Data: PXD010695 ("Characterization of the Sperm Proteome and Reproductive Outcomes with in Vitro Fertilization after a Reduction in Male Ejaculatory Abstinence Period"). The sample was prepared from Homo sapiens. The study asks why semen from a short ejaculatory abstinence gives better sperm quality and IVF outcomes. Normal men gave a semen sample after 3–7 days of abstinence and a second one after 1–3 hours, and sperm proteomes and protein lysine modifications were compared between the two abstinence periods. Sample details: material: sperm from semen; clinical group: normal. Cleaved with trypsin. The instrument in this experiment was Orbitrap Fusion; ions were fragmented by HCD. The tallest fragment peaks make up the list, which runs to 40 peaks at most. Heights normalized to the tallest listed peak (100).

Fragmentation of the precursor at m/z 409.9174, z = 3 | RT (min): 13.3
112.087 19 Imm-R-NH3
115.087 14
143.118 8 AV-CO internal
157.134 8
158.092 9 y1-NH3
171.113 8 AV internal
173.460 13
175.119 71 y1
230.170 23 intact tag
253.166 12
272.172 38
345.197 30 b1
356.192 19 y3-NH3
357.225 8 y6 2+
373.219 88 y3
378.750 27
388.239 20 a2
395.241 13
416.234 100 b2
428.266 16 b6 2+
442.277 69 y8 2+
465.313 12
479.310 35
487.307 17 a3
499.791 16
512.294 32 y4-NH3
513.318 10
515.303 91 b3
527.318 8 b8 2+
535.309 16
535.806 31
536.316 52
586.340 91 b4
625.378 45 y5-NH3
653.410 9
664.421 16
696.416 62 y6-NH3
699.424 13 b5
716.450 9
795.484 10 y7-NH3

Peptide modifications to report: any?
Yes, list a TMT 6/10/11-plex tag on the N-terminus.

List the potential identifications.
[+229.1629]-DAVALRPTR
How sure: near certain
Alternative assignments: nothing close